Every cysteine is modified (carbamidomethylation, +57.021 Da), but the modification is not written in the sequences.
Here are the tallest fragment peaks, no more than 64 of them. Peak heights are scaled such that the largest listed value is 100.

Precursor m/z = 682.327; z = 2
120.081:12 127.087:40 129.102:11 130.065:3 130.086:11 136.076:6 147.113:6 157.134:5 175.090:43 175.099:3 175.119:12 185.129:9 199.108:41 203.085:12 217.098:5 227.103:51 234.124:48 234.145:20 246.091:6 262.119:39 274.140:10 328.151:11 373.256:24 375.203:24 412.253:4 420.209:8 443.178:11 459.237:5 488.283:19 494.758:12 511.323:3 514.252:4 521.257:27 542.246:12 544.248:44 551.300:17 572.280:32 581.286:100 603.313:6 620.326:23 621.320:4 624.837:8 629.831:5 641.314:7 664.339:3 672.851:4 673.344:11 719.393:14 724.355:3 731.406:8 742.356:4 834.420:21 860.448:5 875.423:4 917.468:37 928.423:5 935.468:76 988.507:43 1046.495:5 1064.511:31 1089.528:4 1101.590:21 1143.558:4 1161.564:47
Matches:
* AMPETDVVTGESK [fairly high]
Mods: none | Formula: C56H94N14O23S | Monoisotopic mass: 1362.6337 Da | Bond coverage: 10 of 12 | Specificity: one end was not made by the enzyme | Residues the ladder does not order: A1-M2, G10-E11
Matched peaks: y1 = 147.113, y2 = 234.145, y4 = 420.209, y5 = 521.257, y6 = 620.326, y7 = 719.393, y8 = 834.420, y9 = 935.468, y10 = 1064.511, y11 = 1161.564, y11(2+) = 581.286, b2 = 203.085, y1-H2O = 129.102, y1-NH3 = 130.086, y9-H2O(2+) = 459.237, y10-H2O = 1046.495, y11-H2O = 1143.558, y11-H2O(2+) = 572.280, a2 = 175.090, int PE-CO = 199.108, int PE = 227.103, int PET = 328.151, int PETD = 443.178, int PETDV = 542.246, int PETDVV = 641.314

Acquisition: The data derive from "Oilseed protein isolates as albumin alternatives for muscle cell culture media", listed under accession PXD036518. Sample details: organism: Glycine max; material: soybean protein isolate; extract: alkaline extraction, acid precipitation, soluble at pH 7.2, ultrafiltration 3 kDa. Proteolytic enzyme: trypsin. The instrument was Orbitrap Exploris 480, and the fragmentation method was HCD.